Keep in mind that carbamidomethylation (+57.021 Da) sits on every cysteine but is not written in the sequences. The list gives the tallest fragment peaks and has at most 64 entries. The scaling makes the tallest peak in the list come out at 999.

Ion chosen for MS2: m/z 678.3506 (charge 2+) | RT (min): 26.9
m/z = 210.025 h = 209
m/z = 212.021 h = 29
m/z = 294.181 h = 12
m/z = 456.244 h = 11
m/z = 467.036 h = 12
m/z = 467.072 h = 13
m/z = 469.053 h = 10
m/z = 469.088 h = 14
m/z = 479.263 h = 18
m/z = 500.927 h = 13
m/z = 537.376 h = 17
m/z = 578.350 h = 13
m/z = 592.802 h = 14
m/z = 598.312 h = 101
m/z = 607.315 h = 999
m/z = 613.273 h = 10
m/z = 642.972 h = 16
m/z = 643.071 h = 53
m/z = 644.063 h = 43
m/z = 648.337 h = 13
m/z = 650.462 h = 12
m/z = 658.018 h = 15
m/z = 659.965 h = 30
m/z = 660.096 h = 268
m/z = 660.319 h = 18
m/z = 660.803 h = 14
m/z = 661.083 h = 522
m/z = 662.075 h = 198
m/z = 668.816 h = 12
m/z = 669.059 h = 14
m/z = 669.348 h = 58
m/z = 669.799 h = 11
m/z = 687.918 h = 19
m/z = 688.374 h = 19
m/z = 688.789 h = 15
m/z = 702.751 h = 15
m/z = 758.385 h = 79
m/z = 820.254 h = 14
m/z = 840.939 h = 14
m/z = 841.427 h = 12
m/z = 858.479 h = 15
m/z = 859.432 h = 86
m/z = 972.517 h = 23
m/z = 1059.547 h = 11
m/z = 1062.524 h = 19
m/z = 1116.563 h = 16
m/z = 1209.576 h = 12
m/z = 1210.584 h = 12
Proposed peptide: AAPGSITPHTEFK
Posterior probability: 0.99
Mods: none | Monoisotopic mass: 1354.6881 Da | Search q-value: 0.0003 | Source protein: Elongation factor Tu (tuf, P64028) | Precursor neutral mass: 1354.687 Da
Peak identities: 294.181 (y2) | 456.244 (internal PGSIT) | 479.263 (b6-H2O) | 607.315 (y11++) | 669.348 (parent-H2O++) | 758.385 (y6) | 841.427 (y7-H2O) | 859.432 (y7) | 972.517 (y8) | 1059.547 (y9) | 1062.524 (b11) | 1116.563 (y10)

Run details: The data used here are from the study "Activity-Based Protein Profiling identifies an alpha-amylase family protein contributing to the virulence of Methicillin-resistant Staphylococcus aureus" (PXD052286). Source organism: Staphylococcus aureus. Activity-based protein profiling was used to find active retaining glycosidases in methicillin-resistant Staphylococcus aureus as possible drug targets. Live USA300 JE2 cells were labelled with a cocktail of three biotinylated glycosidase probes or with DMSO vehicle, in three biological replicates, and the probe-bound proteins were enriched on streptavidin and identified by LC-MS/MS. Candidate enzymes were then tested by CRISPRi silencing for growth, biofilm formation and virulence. Recorded for this sample: strain: USA300 JE2; material: cells; medium: tryptic soy agar with 100 mM MgCl2; time: 24 h growth; extract: streptavidin enrichment of probe-labelled proteins. Proteins were proteolysed with trypsin. Acquired on LTQ Orbitrap with CID.